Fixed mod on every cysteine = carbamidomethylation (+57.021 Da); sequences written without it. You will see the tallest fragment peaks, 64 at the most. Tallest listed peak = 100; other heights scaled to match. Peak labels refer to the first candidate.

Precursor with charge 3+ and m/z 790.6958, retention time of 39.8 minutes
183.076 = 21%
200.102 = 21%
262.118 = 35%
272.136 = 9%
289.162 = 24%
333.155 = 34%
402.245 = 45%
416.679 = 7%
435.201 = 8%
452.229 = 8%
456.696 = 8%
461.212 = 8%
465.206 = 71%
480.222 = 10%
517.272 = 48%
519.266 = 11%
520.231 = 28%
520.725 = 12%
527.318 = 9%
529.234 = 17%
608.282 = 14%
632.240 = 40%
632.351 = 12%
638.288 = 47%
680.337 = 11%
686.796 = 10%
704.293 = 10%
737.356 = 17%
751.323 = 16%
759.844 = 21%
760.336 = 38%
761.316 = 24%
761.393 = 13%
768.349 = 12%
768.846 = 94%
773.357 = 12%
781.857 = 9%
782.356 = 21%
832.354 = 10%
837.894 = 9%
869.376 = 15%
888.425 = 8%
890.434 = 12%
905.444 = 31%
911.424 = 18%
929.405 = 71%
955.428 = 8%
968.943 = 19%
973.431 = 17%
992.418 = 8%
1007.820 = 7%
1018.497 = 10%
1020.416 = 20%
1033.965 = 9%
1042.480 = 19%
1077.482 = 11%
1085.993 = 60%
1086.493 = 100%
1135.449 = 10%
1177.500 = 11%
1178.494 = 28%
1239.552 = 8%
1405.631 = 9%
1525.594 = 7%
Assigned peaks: 1086.493 (y18(2+) isotope), 1085.993 (y18(2+)), 183.076 (b2-NH3), 200.102 (b2), 968.943 (y16(2+)), 1042.480 (y17(2+)), 911.424 (y15(2+)), 761.393 (y6), 632.351 (y5), 890.434 (y7), 1077.482 (y18-NH3(2+)), 519.266 (y4), 1018.497 (y8), 837.894 (y14(2+)), 1033.965 (y17-NH3(2+))
Match: AQSFDFARDANEQEELWSAR (confident, 99%)
Mods: none | Elemental formula: C102H148N30O36 | Monoisotopic mass: 2369.0673 Da | Matched intensity: 25% | Backbone bonds with an ion: 10 of 19 | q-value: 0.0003 | From protein: D-lactate dehydrogenase (cytochrome) (CTHT_0073400, G0SHU4) | Residues: 444-463

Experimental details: Organism of origin: Thermochaetoides thermophila. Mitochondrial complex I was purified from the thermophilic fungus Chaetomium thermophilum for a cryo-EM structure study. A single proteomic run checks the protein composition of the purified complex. The protein sample was treated with trypsin for digestion. Data were collected with HCD fragmentation on Orbitrap Fusion Lumos.